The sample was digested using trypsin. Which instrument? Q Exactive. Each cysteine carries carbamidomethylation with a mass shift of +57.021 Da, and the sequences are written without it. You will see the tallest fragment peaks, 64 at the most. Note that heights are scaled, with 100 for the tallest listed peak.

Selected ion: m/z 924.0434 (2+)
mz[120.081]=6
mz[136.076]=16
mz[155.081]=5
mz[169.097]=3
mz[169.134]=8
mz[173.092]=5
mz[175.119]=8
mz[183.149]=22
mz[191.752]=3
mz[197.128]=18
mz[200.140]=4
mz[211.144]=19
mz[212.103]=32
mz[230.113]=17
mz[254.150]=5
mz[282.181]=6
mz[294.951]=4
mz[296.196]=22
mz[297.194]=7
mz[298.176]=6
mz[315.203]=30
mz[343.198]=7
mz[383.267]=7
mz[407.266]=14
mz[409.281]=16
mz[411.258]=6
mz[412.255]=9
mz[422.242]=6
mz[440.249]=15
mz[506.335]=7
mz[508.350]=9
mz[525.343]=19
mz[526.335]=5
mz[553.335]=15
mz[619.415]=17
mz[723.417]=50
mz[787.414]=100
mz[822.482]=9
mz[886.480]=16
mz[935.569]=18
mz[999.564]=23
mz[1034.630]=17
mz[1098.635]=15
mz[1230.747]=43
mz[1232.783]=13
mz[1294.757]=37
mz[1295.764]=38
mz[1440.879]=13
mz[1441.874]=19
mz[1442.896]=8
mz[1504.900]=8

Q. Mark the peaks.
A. y1 +R (175.119) | y7 (787.414) | y8 +V (886.480) | y9 +L (999.564) | y10 +V (1098.635) | y12 +PV (1294.757) | y14 +PL (1504.900) | b2 +AT (173.092) | b3 +G (230.113) | b4 +L (343.198) | b5 +P (440.249) | b6 +L (553.335) | y7-CH4SO (723.417) | y8-CH4SO (822.482) | y9-CH4SO (935.569) | y10-CH4SO (1034.630) | y12-CH4SO (1230.747) | y14-CH4SO (1440.879) | b2-H2O (155.081) | b3-H2O (212.103) | b5-H2O (422.242) | a4 (315.203) | a5 (412.255) | a6 (525.343) | int(PVV) (296.196) | int(PLPV) (407.266) | int(LPVV) (409.281) | int(PLPVV) (506.335) | int(PVVLV) (508.350) | int(PLPVVL) (619.415) | y12 iso1 (1295.764) | y14-CH4SO iso1 (1441.874) | y14-CH4SO iso2 (1442.896)

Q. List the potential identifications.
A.
  ATGLPLPVVLVPPM[+15.9949]ALSR [0.99]

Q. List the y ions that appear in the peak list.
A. y1, y7, y8, y9, y10, y12 and y14.

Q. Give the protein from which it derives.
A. Decaprenylphosphoryl-5-phosphoribose phosphatase (Rv3807c, P9WI53), residues 122 to 139.

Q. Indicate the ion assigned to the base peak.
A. Peak m/z 787.414 -> y7: the last 7 residues (PPMALSR), charge 1+.

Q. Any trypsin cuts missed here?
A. It has none.